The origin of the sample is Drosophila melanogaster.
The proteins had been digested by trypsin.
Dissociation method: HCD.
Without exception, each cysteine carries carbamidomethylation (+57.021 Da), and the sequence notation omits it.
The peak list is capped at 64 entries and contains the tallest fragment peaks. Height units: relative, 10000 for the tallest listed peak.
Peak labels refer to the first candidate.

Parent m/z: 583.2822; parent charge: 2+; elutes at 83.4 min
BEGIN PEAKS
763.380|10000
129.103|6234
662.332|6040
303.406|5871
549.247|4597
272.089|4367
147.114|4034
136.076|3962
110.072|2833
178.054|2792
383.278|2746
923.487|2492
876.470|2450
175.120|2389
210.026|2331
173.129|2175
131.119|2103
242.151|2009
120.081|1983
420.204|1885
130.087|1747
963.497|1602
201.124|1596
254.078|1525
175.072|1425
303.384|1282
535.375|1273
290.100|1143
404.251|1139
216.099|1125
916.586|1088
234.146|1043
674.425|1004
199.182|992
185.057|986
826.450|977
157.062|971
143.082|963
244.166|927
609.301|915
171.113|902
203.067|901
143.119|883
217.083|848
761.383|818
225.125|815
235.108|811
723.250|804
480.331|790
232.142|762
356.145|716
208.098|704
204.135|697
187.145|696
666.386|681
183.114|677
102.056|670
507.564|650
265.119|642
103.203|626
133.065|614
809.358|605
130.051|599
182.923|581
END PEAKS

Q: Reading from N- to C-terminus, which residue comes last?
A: Arginine (R).

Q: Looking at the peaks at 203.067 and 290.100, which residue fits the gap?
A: Gap 87.033: serine (S), residue mass 87.032.

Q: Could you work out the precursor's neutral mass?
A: Subtract 1.00728 from the m/z and multiply the result by 2: 1164.550 Da.

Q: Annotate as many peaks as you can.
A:
175.120: y1
420.204: y3
549.247: y4
662.332: y5
763.380: y6
876.470: y7
963.497: y8
203.067: b2
290.100: b3
185.057: b2-18
272.089: b3-18
175.072: a2
102.056: immonium E

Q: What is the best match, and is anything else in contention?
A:
1. DSSLTIENMR	0.99
Apparently also in the isolation window: LQAGEYVSLGK, 2+, precursor 582.82. Ions: y1 147.114, y2 204.135, b2 242.151, y4 404.251, y6 666.386, b7 761.383, y9 923.487